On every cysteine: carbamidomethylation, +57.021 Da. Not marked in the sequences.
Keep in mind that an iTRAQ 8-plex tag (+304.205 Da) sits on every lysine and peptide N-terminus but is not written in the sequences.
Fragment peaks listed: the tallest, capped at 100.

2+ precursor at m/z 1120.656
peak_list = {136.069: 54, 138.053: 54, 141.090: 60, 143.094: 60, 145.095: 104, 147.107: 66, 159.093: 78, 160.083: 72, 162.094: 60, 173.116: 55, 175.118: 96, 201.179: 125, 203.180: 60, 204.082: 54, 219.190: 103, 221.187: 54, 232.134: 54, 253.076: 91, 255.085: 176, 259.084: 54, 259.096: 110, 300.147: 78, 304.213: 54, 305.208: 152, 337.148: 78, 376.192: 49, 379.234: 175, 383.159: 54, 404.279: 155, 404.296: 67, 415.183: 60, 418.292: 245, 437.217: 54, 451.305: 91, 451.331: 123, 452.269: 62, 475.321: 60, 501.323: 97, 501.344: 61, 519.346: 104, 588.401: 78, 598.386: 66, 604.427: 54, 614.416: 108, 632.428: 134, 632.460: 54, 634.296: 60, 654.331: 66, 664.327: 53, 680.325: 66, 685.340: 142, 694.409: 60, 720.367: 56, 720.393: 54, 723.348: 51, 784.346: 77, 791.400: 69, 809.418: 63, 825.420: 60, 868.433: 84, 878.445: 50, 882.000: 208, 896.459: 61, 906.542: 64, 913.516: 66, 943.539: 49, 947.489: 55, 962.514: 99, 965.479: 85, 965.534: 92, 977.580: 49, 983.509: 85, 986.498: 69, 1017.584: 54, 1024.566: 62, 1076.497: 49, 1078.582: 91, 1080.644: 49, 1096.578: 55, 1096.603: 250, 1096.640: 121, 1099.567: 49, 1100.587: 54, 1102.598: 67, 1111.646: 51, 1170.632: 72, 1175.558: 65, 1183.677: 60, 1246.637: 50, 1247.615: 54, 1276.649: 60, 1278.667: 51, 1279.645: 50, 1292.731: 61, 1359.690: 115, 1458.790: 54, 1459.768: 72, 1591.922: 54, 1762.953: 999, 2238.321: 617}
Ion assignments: 598.386 y2 +FK; 913.516 y4 +EW; 418.292 b1 +I; 519.346 b2 +T; 632.428 b3 +I; 501.344 b2-H2O; 614.416 b3-H2O; 604.427 a3; 1111.646 prec-H2O^2; 159.093 imm. W
Interpretation: ITIPELIENEWFK (confidence 0.90)
Modified residues: only the fixed ones
Molecular formula: C92[13C]14H166N22[15N]2O28
Calculated mass: 2239.2714 Da
Matched intensity: 10%
Bonds covered: 5 of 12
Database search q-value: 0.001

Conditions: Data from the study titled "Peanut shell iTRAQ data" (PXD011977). The sample comes from Arachis hypogaea. Conditions of this sample: run type: fraction series; material: shell; extract: high-pH reversed-phase peptide fraction; itraq channels: mixed treatment conditions. Enzymatic digestion was performed using trypsin. Mass spectrometer used: TripleTOF 5600.